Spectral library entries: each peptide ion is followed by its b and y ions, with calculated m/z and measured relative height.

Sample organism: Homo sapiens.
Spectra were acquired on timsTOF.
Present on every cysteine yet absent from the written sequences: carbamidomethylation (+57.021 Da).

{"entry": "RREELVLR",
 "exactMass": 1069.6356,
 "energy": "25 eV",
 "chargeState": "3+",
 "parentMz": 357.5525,
 "peakList": [[286.151, 576, "b4++"], [387.271, 212, "y3"], [457.775, 999, "y7++"], [500.355, 746, "y4"], [629.398, 546, "y5"], [684.379, 540, "b5"], [758.441, 664, "y6"]]}

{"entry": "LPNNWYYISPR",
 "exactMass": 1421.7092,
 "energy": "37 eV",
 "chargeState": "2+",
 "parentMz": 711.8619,
 "peakList": [[359.204, 778, "y3"], [439.230, 978, "b4"], [472.288, 883, "y4"], [625.309, 852, "b5"], [635.351, 883, "y5"], [788.373, 368, "b6"], [798.414, 999, "y6"], [984.494, 568, "y7"], [1098.537, 315, "y8"], [1212.580, 400, "y9"], [1309.632, 484, "y10"]]}

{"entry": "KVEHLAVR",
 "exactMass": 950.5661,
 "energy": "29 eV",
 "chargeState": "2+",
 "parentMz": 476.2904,
 "peakList": [[228.171, 551, "b2"], [274.187, 366, "y2"], [345.224, 585, "y3"], [357.213, 434, "b3"], [458.309, 380, "y4"], [494.272, 307, "b4"], [595.367, 370, "y5"], [607.356, 414, "b5"], [678.393, 336, "b6"], [724.410, 999, "y6"], [777.462, 292, "b7"], [823.478, 789, "y7"]]}

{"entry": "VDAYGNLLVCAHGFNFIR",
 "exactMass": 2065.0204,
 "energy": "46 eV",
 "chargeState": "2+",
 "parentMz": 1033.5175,
 "peakList": [[620.267, 704, "b6"], [696.383, 999, "y5"], [733.352, 547, "b7"], [753.404, 463, "y6"], [890.463, 452, "y7"], [945.504, 631, "b9"], [961.500, 337, "y8"], [1121.531, 820, "y9"], [1176.572, 515, "b11"], [1220.599, 400, "y10"], [1333.683, 326, "y11"]]}

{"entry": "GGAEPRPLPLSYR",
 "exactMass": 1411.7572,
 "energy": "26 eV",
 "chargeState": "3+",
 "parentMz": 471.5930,
 "peakList": [[318.179, 421, "y5++"], [333.172, 582, "b7++"], [338.182, 308, "y2"], [412.183, 360, "b5"], [425.214, 436, "y3"], [538.298, 298, "y4"], [549.825, 999, "y9++"], [568.284, 516, "b6"], [614.346, 402, "y10++"], [635.351, 180, "y5"], [649.864, 426, "y11++"], [748.435, 346, "y6"], [778.421, 303, "b8"], [845.488, 199, "y7"]]}

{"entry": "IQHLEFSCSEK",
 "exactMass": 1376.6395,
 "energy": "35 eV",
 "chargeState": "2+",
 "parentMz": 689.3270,
 "peakList": [[242.150, 294, "b2"], [363.187, 653, "y3"], [379.209, 816, "b3"], [492.293, 431, "b4"], [610.250, 568, "y5"], [621.336, 300, "b5"], [757.319, 999, "y6"], [768.404, 202, "b6"], [886.361, 653, "y7"], [999.445, 405, "y8"], [1102.499, 202, "b9"], [1136.504, 438, "y9"], [1231.541, 398, "b10"], [1264.563, 281, "y10"]]}

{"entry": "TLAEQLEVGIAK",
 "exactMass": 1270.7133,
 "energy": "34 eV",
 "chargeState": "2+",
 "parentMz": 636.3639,
 "peakList": [[215.139, 523, "b2"], [218.150, 598, "y2"], [286.176, 511, "b3"], [331.234, 476, "y3"], [388.255, 252, "y4"], [415.219, 150, "b4"], [487.324, 295, "y5"], [543.277, 429, "b5"], [616.366, 472, "y6"], [656.361, 319, "b6"], [729.451, 669, "y7"], [785.404, 291, "b7"], [857.509, 625, "y8"], [884.472, 150, "b8"], [941.494, 496, "b9"], [986.552, 645, "y9"], [1054.578, 138, "b10"], [1057.589, 999, "y10"], [1170.673, 193, "y11"]]}